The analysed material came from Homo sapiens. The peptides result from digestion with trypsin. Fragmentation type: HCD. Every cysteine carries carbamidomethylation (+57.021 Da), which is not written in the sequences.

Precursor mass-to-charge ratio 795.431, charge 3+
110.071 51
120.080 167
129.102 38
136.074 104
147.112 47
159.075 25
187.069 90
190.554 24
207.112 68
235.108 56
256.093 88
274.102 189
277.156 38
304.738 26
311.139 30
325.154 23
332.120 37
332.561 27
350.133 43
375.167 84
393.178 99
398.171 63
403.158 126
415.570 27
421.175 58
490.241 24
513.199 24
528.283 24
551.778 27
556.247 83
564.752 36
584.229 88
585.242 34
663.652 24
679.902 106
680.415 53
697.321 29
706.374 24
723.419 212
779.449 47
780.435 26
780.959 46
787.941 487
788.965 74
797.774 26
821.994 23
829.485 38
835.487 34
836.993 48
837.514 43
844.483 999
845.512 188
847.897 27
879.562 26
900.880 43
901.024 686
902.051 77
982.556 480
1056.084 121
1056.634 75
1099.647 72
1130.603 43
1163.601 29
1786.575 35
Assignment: ADSFYIIESGEVSILIRSRTK (high)
PTMs: none | Molecular formula: C106H174N28O34 | Monoisotopic mass: 2383.2747 Da | Bond coverage: 9 of 20 | Species: Homo sapiens | Residues the ladder does not order: A1-D2, G10-T20
Fragment assignments: 147.112: y1, 679.902: y12^2, 723.419: y13^2, 787.941: y14^2, 844.483: y15^2, 901.024: y16^2, 982.556: y17^2, 1056.084: y18^2, 187.069: b2, 274.102: b3, 584.229: b5, 129.102: y1-H2O, 256.093: b3-H2O, 403.158: b4-H2O, 159.075: a2, 207.112: internal SF-CO, 235.108: internal SF, 311.139: internal FY, 332.120: internal DSF-H2O, 350.133: internal DSF, 398.171: internal SFY, 120.080: F immonium, 136.074: Y immonium